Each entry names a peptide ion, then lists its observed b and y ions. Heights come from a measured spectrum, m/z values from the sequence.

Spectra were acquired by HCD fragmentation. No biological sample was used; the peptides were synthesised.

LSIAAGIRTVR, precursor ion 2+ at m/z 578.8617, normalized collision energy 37
(175.119 100) <y1>,
(201.123 65) <b2>,
(274.187 7) <y2>,
(314.207 10) <b3>,
(322.714 3) <y5++>,
(351.224 7) <y6++>,
(375.235 15) <y3>,
(385.245 8) <b4>,
(386.743 11) <y7++>,
(422.262 18) <y8++>,
(478.804 32) <y9++>,
(513.303 6) <b6>,
(522.320 54) <y10++>,
(531.336 4) <y4>,
(644.420 2) <y5>,
(701.442 13) <y6>,
(772.479 19) <y7>,
(782.488 12) <b8>,
(843.516 27) <y8>,
(883.536 10) <b9>,
(956.600 5) <y9>,
(982.604 15) <b10>,
(1043.632 8) <y10>

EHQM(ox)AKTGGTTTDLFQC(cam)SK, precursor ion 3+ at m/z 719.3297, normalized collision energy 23
(147.113 6) <y1>,
(234.145 18) <y2>,
(267.109 80) <b2>,
(394.175 21) <y3>,
(395.167 15) <b3>,
(421.695 6) <b7++>,
(450.206 6) <b8++>,
(478.716 5) <b9++>,
(499.734 3) <y8++>,
(522.234 31) <y4>,
(529.240 20) <b10++>,
(542.203 6) <b4>,
(550.258 10) <y9++>,
(579.764 23) <b11++>,
(600.782 3) <y10++>,
(613.240 5) <b5>,
(630.288 27) <b12++>,
(669.302 79) <y5>,
(687.801 46) <b13++>,
(708.327 32) <y13++>,
(741.335 5) <b6>,
(744.343 35) <b14++>,
(772.375 17) <y14++>,
(782.387 44) <y6>,
(807.893 22) <y15++>,
(881.411 40) <y16++>,
(881.907 46) <b16++>,
(897.413 45) <y7>,
(945.440 100) <y17++>,
(961.922 6) <b17++>,
(998.461 46) <y8>,
(1005.438 10) <b18++>,
(1099.509 23) <y9>

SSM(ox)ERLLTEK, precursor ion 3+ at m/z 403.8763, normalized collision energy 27
(147.113 20) <y1>,
(175.071 17) <b2>,
(276.155 6) <y2>,
(304.129 3) <b5++>,
(322.107 1) <b3>,
(360.671 1) <b6++>,
(377.203 20) <y3>,
(380.240 6) <y6++>,
(444.761 31) <y7++>,
(490.287 6) <y4>,
(518.279 86) <y8++>,
(532.258 1) <b9++>,
(561.795 100) <y9++>,
(603.371 4) <y5>,
(607.250 3) <b5>,
(720.334 4) <b6>,
(759.472 1) <y6>,
(833.419 1) <b7>,
(888.515 1) <y7>,
(934.466 1) <b8>